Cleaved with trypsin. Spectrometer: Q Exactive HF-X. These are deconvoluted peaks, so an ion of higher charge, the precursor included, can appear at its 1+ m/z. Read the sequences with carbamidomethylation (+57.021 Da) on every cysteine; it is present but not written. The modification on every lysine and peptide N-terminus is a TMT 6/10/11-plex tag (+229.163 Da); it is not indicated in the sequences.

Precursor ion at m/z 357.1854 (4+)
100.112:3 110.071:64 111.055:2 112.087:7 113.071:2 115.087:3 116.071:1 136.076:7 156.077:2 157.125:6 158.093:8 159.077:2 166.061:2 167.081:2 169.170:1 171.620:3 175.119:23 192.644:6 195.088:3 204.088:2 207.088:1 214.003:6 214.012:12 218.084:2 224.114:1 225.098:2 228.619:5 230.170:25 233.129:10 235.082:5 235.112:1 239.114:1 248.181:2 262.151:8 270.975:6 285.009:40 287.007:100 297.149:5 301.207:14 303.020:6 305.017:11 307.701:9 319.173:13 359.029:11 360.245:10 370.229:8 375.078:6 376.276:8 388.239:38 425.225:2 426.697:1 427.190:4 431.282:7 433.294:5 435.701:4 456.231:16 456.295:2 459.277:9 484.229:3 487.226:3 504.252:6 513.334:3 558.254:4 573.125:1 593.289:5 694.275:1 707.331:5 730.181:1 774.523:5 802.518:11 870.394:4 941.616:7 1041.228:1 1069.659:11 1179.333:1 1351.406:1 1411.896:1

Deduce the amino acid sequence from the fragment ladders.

Neutral precursor mass: 1424.712 Da, from m/z 357.1854 at charge 4+.

y series, read from the C-terminus, starting from water plus a proton (19.018):
y1 175.119: +156.101 = R
y2 262.151: +87.032 = S
y3 319.173: +57.022 = G
y4 456.231: +137.058 = H
y5 593.289: +137.058 = H
y6 707.331: +114.042 = N
y7 870.394: +163.063 = Y
Final y -> MH+: 555.33 = an unresolved gap

b series, N-terminal end first, starting from the mass of a proton (1.007):
b1 301.207: +300.200 = A with the terminal +229.16
b2 388.239: +87.032 = S
b3 459.277: +71.038 = A

Between the cleavages of b 459.277 and y 870.394, by the precursor mass: 97.06 = P

Match = ASAPYNHHGSR, mass (calc.) = 1424.711 Da.

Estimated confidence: 0.99
Ion assignments: y1 175.119, y2 262.151, y3 319.173, y4 456.231, y4²⁺ 228.619, y5 593.289, y5²⁺ 297.149, y6 707.331, y7 870.394, y7²⁺ 435.701, y8²⁺ 484.229, b1 301.207, b2 388.239, b3 459.277, y1-NH3 158.093, y7-H2O²⁺ 426.697, y7-NH3²⁺ 427.190, b2-H2O 370.229, a2 360.245, a3 431.282, internal SA 159.077, internal HG 195.088, imm H 110.071, imm R-NH3 112.087, imm Y 136.076, whole tag 230.170